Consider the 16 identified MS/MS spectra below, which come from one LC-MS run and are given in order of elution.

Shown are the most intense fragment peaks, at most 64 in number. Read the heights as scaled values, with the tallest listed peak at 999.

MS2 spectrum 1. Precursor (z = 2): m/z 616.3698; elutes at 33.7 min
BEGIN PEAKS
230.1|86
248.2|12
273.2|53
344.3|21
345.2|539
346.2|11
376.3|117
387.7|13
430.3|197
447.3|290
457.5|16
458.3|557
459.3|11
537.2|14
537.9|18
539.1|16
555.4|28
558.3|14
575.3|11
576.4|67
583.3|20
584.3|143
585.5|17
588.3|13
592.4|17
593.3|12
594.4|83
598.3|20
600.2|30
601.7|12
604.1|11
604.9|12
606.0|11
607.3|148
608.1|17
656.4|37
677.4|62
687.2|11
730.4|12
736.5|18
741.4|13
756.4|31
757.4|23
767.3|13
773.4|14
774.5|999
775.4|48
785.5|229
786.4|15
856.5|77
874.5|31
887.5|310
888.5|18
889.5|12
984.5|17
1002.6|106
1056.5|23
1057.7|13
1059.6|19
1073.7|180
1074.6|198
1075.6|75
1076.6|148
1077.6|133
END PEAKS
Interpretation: (tmt)-DLPTEAK(tmt)
Estimated confidence: 99%
Other contenders: none
Peak identities:
mz,ion
345.2,b1
376.3,y1
430.3,a2 or y2-NH3
447.3,y2
458.3,b2
459.3,b2 iso1
555.4,b3
576.4,y3
607.3,precursor-H2O++
656.4,b4
677.4,y4
756.4,y5-H2O
774.5,y5
775.4,y5 iso1
785.5,b5
786.4,b5 iso1
856.5,b6
887.5,y6
888.5,y6 iso1

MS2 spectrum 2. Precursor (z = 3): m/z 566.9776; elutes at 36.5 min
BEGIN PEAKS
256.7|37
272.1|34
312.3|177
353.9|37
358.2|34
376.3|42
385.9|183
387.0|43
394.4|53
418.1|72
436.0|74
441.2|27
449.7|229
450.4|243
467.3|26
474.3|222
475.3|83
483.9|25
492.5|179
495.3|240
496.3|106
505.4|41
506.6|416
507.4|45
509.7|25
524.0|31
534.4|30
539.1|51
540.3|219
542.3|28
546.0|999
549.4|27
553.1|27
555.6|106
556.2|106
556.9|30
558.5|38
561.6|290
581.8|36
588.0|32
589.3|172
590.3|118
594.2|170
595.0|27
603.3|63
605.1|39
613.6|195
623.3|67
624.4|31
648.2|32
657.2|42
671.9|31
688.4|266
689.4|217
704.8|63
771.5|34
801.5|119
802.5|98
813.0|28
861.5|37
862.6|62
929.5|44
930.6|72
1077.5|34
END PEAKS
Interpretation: (tmt)-QHQM(ox)QLVDSIVR
Estimated confidence: 99%
Other contenders: none
Peak identities:
mz,ion
312.3,b3++
358.2,b1
385.9,b4++
449.7,b5++
467.3,a2
474.3,y4
475.3,y4 iso1
495.3,b2
496.3,b2 iso1
506.6,b6++
556.2,b7++
589.3,y5
613.6,b8++
623.3,b3
624.4,b3 iso1
688.4,y6
801.5,y7
929.5,y8

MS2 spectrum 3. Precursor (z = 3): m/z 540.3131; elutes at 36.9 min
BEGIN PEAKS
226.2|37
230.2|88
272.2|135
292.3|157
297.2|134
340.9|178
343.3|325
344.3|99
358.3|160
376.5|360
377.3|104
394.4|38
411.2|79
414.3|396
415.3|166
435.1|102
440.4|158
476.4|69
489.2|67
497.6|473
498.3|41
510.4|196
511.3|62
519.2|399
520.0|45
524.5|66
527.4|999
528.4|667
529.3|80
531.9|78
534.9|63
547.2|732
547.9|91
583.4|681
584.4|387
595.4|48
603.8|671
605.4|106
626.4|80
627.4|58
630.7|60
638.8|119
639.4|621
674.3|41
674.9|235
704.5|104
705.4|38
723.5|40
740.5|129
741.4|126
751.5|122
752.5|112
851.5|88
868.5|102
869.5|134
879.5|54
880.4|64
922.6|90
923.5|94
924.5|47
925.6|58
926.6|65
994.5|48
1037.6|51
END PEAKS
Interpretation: (tmt)-QPQPAQNVLAAPR
Estimated confidence: 99%
Other contenders: none
Peak identities:
mz,ion
272.2,y2
292.3,b3++
340.9,b4++
343.3,y3
358.3,b1
376.5,b5++
414.3,y4
435.1,y8++
440.4,b6++
497.6,b7++
519.2,y10++
527.4,y5
547.2,b8++
583.4,b3
603.8,b9++
626.4,y6
638.8,b10++
740.5,y7
751.5,b5
851.5,y8-NH3 or a6
868.5,y8
879.5,b6
922.6,y9-NH3

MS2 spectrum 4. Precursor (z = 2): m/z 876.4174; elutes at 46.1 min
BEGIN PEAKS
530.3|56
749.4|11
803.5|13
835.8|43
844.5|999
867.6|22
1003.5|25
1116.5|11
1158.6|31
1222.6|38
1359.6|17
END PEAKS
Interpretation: (tmt)-NADC(cam)LAELNEAM(ox)R
Estimated confidence: 90%
Other contenders: none
Peak identities:
mz,ion
530.3,b3
749.4,y6
803.5,b5
867.6,precursor-H2O++
1003.5,b7
1116.5,b8
1222.6,y10
1359.6,b10

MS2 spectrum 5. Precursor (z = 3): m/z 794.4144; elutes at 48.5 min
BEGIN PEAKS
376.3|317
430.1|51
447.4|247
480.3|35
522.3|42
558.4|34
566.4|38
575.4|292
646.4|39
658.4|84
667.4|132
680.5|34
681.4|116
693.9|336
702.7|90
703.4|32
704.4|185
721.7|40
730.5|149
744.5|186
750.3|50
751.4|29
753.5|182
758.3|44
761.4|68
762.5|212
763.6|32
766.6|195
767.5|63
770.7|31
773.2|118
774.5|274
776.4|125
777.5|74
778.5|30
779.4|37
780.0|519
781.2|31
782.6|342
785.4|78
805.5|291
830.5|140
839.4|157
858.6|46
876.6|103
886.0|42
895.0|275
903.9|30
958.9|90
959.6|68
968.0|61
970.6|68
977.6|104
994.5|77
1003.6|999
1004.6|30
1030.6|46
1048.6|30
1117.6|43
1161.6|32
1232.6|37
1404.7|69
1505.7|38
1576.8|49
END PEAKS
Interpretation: (tmt)-SLSEQPVM(ox)DTATATEQAK(tmt)
Estimated confidence: 99%
Other contenders: none
Peak identities:
mz,ion
376.3,y1
447.4,y2
558.4,y3-NH3
566.4,y9-H2O++
575.4,y3
646.4,b4
658.4,b10-H2O++
667.4,b10++
693.9,b11-H2O++
702.7,b11++
704.4,y4
744.5,b12-H2O++
753.5,b12++
774.5,b5
780.0,b13-H2O++
805.5,y5
830.5,b14-H2O++
839.4,b14++
858.6,y6-H2O
876.6,y6
895.0,b15-H2O++
903.9,b15++
958.9,b16-H2O++
970.6,b7
977.6,y7
994.5,b17-H2O++
1003.6,b17++
1030.6,y8-H2O
1048.6,y8
1117.6,b8
1232.6,b9
1404.7,b11
1505.7,b12
1576.8,b13

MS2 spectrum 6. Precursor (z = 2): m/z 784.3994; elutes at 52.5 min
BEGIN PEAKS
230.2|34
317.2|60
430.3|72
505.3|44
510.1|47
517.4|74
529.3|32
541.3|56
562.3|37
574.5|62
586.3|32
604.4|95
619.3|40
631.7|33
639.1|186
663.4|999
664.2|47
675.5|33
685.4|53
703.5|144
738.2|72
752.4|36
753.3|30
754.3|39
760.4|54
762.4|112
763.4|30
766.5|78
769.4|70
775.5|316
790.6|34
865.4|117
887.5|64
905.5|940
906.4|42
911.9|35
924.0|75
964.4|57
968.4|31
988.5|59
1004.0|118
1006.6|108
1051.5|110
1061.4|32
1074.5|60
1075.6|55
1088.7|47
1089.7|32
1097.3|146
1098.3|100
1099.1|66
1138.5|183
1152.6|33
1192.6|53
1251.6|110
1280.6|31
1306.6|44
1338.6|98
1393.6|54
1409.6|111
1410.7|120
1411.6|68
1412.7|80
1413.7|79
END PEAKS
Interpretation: (tmt)-SLSSVSDTWNSR
Estimated confidence: 99%
Other contenders: none
Peak identities:
mz,ion
317.2,b1
430.3,b2
517.4,b3
562.3,y4
586.3,b4-H2O
604.4,b4
663.4,y5
664.2,y5 iso1
675.5,a5
685.4,b5-H2O
703.5,b5
760.4,y6-H2O
762.4,a6
775.5,precursor-H2O++
790.6,b6
865.4,y7
887.5,b7-H2O
905.5,b7
906.4,b7 iso1
964.4,y8
988.5,b8-H2O
1006.6,b8
1051.5,y9
1138.5,y10
1192.6,b9
1251.6,y11
1306.6,b10
1393.6,b11

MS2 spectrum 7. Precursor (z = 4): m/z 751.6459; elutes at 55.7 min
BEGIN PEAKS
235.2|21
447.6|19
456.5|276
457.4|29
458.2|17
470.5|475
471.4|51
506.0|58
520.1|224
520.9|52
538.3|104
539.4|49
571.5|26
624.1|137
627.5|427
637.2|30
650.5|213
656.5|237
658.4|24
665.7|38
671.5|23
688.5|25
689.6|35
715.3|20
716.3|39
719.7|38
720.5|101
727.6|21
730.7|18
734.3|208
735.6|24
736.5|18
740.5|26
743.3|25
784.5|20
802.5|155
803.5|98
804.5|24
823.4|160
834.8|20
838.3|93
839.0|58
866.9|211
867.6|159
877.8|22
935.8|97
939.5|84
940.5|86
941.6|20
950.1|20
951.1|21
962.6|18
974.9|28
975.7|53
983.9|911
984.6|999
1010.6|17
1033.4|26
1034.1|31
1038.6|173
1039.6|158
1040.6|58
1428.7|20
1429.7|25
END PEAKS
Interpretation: (tmt)-NNISSGHVPHGPLTRPSEQLDYLSR
Estimated confidence: 99%
Other contenders: none
Peak identities:
mz,ion
470.5,b7++
520.1,b8++
538.3,y4
539.4,y4 iso1
571.5,b3
624.1,y16+++
656.5,b11-H2O++ or y17+++
658.4,b4
665.7,b11++
727.6,b5-H2O
802.5,b6
803.5,b6 iso1
838.3,y14++
866.9,y15++
939.5,b7
983.9,y17++
1033.4,y18++
1038.6,b8

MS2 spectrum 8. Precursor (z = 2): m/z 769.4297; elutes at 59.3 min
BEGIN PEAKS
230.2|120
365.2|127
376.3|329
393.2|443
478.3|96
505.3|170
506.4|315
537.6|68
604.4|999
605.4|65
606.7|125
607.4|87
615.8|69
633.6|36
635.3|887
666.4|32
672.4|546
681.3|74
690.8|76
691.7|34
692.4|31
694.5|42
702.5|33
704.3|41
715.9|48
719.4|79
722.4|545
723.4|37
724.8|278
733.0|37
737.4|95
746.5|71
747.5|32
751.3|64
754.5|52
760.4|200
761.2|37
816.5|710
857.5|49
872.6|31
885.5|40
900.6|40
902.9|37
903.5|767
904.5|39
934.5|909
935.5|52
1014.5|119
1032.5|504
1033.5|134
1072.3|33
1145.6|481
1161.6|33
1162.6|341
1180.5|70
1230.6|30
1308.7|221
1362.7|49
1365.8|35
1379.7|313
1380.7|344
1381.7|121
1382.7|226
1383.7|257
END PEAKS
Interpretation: (tmt)-YIESPDVEK(tmt)
Estimated confidence: 99%
Other contenders: none
Peak identities:
mz,ion
365.2,a1
376.3,y1
393.2,b1
478.3,a2
505.3,y2
506.4,b2
604.4,y3
605.4,y3 iso1
607.4,a3
635.3,b3
694.5,a4
702.5,y4-NH3
719.4,y4
722.4,b4
723.4,b4 iso1
760.4,precursor-H2O++
816.5,y5
885.5,y6-H2O
903.5,y6
904.5,y6 iso1
934.5,b6
935.5,b6 iso1
1014.5,y7-H2O
1032.5,y7
1145.6,y8
1162.6,b8

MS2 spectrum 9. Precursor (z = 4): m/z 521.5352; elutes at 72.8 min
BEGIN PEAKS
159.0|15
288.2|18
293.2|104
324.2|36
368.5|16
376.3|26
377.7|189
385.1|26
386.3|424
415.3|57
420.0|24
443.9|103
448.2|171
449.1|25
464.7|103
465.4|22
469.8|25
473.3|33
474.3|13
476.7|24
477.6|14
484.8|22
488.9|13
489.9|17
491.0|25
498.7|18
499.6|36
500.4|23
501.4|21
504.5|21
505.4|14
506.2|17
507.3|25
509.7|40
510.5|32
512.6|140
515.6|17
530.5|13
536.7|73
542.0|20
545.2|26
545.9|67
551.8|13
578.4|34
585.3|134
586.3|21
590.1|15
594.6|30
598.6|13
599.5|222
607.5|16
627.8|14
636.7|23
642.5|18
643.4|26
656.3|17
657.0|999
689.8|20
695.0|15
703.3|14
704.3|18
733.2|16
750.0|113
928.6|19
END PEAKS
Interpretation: (tmt)-K(tmt)IEVPGDDWHC(cam)LR
Estimated confidence: 99%
Other contenders: none
Peak identities:
mz,ion
293.2,y4++
386.3,y5++ or y9+++
415.3,b3++
443.9,y6++
448.2,y3
449.1,y3 iso1
464.7,b4++
542.0,b6++
578.4,y9++
585.3,y4
586.3,y4 iso1
599.5,b7++ or b11+++
657.0,b8++
750.0,b9++

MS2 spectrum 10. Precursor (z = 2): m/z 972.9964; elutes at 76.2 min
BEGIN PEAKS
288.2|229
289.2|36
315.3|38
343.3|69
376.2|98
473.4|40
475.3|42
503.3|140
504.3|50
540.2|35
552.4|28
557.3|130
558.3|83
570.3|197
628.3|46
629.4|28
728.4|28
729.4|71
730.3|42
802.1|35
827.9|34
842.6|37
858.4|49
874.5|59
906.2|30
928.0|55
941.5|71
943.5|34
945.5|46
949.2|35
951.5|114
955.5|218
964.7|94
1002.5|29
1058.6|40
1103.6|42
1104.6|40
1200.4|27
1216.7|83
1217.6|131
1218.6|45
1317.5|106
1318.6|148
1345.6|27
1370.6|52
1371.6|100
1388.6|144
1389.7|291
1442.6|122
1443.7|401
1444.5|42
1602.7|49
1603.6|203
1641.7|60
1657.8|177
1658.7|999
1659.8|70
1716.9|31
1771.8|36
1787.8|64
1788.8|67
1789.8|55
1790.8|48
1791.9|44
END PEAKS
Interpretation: (tmt)-LC(cam)PQC(cam)NTITAPGDLR
Estimated confidence: 99%
Other contenders: none
Peak identities:
mz,ion
288.2,y2
315.3,a1
343.3,b1
475.3,a2
503.3,b2
504.3,b2 iso1
540.2,y5-NH3
557.3,y5
628.3,y6
728.4,b4
729.4,y7
730.3,y7 iso1
842.6,y8
943.5,y9
1002.5,b6
1103.6,b7
1216.7,b8
1217.6,y11
1218.6,y11 iso1
1317.5,b9
1345.6,y12
1370.6,b10-H2O
1371.6,b10-NH3
1388.6,b10
1442.6,y13
1602.7,y14
1657.8,b13

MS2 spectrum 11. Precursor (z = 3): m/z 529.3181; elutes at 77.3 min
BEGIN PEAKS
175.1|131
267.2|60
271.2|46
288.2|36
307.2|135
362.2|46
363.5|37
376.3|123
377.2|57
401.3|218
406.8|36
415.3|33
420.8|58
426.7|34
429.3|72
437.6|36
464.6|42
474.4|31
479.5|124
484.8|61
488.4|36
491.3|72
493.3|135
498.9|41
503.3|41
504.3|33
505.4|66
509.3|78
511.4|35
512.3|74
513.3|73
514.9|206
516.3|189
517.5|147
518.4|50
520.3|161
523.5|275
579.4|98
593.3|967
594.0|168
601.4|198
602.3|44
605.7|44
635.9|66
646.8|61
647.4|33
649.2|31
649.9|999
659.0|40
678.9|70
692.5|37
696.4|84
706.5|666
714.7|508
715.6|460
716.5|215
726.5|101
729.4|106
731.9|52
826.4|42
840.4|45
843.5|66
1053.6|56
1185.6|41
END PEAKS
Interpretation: (tmt)-FRPLNQAEILR
Estimated confidence: 99%
Other contenders: none
Peak identities:
mz,ion
175.1,y1
267.2,b2++
271.2,y2-NH3
288.2,y2
401.3,y3
429.3,b5++
493.3,b6++
505.4,a2
512.3,y4-H2O
516.3,b2-NH3
523.5,precursor-H2O+++
593.3,b8++
601.4,y5
649.9,b9++
706.5,b10++
726.5,b4-NH3
729.4,y6
843.5,y7
1053.6,y9
1185.6,b8

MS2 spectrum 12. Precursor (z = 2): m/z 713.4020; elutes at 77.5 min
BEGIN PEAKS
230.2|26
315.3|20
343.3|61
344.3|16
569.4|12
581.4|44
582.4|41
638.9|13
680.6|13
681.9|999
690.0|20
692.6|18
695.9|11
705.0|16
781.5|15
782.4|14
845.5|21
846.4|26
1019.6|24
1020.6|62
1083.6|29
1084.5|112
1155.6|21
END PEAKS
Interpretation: (tmt)-LPEM(ox)EPLVPR
Estimated confidence: 90%
Other contenders: none
Peak identities:
mz,ion
315.3,a1
343.3,b1
569.4,b3
581.4,y5
845.5,b5
1083.6,y9

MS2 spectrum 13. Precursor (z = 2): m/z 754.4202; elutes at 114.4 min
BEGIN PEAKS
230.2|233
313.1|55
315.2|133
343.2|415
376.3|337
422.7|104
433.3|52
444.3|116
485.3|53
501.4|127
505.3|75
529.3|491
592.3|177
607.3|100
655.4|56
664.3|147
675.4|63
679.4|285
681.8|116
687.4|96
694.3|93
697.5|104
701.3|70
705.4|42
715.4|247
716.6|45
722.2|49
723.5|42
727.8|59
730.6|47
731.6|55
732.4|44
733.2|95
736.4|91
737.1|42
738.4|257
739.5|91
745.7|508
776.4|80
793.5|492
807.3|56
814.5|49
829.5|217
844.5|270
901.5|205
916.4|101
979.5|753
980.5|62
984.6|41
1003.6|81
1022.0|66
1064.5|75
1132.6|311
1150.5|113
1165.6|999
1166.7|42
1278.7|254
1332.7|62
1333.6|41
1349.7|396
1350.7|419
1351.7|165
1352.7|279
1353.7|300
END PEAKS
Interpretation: (tmt)-LWWNSSEK(tmt)
Estimated confidence: 99%
Other contenders: none
Peak identities:
mz,ion
315.2,a1
343.2,b1
376.3,y1
501.4,a2
505.3,y2
529.3,b2
592.3,y3
679.4,y4
687.4,a3
697.5,b3-H2O
715.4,b3
745.7,precursor-H2O++
776.4,y5-NH3
793.5,y5
829.5,b4
916.4,b5
979.5,y6
980.5,y6 iso1
1003.6,b6
1132.6,b7
1165.6,y7
1166.7,y7 iso1

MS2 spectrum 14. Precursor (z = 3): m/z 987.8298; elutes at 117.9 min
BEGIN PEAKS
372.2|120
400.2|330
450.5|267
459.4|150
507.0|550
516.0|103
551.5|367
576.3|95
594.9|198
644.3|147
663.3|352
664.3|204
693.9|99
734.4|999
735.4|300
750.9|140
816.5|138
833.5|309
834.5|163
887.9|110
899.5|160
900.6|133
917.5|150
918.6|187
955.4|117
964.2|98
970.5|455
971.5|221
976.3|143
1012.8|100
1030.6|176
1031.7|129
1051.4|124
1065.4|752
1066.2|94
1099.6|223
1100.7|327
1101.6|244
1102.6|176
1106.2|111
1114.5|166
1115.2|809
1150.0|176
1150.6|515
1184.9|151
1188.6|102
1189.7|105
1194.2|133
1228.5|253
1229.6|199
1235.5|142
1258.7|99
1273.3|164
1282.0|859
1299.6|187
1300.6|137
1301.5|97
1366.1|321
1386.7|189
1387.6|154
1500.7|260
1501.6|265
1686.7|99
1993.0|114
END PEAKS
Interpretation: (tmt)-GIPFTATLASSSVNSAEEHVASTNEGR
Estimated confidence: 99%
Other contenders: none
Peak identities:
mz,ion
372.2,a2
400.2,b2
459.4,b7++
516.0,b8++
551.5,b9++
576.3,y5
594.9,b10++
644.3,b4
663.3,y6
693.9,y13++
734.4,y7
735.4,y7 iso1
750.9,y14++
816.5,b6
833.5,y8
834.5,y8 iso1
899.5,b7-H2O
917.5,b7
970.5,y9
971.5,y9 iso1
1030.6,b8
1031.7,b8 iso1
1065.4,b19++
1099.6,y10
1114.5,b20++
1150.6,b21++
1188.6,b10
1228.5,y11
1229.6,y11 iso1
1282.0,y25++
1299.6,y12
1300.6,y12 iso1
1366.1,b25++
1386.7,y13
1387.6,y13 iso1
1500.7,y14
1501.6,y14 iso1
1686.7,y16

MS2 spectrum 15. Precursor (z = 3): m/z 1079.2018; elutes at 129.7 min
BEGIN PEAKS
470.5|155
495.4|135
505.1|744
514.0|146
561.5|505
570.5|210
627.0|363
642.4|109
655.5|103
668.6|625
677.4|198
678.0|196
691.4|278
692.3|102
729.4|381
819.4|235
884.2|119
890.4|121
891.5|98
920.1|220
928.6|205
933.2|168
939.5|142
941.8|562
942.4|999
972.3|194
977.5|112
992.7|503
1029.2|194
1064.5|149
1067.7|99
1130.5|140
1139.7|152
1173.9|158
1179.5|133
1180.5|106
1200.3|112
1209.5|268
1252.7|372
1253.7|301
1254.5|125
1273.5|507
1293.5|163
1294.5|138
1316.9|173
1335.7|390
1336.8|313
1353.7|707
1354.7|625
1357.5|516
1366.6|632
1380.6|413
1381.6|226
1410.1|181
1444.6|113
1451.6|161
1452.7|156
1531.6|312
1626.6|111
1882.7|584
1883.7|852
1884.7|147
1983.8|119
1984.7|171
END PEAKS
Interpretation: (tmt)-QHFSPLSLLTPC(cam)SSASNDSSAQSVSSGVR
Estimated confidence: 99%
Other contenders: none
Peak identities:
mz,ion
470.5,b6++
495.4,b2
505.1,y5
514.0,b7++
570.5,b8++
627.0,b9++
642.4,b3
677.4,b10++
691.4,y7
692.3,y7 iso1
729.4,b4
819.4,y8
890.4,y9
928.6,b15++
939.5,b6
941.8,y19++
972.3,b16++
977.5,y10
992.7,y20++
1029.2,b17++
1064.5,y11
1130.5,b19++
1139.7,b8
1173.9,b20++
1179.5,y12
1180.5,y12 iso1
1209.5,b21++
1252.7,b9
1253.7,b9 iso1
1273.5,b22++
1293.5,y13
1294.5,y13 iso1
1316.9,b23++
1335.7,b10-H2O
1336.8,b10-H2O iso1
1353.7,b10
1354.7,b10 iso1
1366.6,b24++
1380.6,y14
1381.6,y14 iso1
1410.1,b25++
1444.6,b26-NH3++ or b26-H2O++
1451.6,y15
1452.7,y15 iso1
1531.6,b28++
1882.7,y19
1983.8,y20
1984.7,y20 iso1

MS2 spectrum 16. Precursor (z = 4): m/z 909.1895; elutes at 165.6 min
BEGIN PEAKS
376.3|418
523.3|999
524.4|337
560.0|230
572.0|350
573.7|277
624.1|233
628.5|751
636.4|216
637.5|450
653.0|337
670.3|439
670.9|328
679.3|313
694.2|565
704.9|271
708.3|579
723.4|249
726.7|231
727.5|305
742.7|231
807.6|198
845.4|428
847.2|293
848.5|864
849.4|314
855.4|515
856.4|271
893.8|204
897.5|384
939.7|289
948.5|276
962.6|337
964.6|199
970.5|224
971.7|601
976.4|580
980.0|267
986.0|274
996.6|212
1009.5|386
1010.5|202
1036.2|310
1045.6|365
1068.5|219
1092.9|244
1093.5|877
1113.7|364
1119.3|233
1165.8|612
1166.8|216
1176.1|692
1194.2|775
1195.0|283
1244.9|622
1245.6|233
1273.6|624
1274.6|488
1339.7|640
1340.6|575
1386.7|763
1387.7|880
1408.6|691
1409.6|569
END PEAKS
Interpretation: (tmt)-MMSEFPGHTGPVNVVEFHPNEYLLASGSSDR
Estimated confidence: 90%
Other contenders: none
Peak identities:
mz,ion
573.7,b8++
653.0,b10++
679.3,y7
704.9,y13++
708.3,b4
742.7,b18+++
847.2,y15++
855.4,b5
856.4,b5 iso1
948.5,b23+++
971.7,b16++
976.4,y27+++
986.0,b24+++
1009.5,b7
1068.5,y10
1113.7,b18++
1165.8,y21++
1194.2,y22++
1244.9,y23++
1408.6,y13
1409.6,y13 iso1

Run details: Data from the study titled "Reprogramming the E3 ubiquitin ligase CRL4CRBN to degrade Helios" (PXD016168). The sample under study is from Homo sapiens. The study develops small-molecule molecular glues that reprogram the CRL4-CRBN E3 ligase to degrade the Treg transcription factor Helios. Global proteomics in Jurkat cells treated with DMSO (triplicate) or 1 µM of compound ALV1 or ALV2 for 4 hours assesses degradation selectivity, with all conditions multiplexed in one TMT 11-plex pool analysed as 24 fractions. Enzyme: trypsin. Tandem mass spectra were obtained on Orbitrap Fusion Lumos by means of CID fragmentation. Fragments were measured at unit resolution, so match them within 0.5 m/z.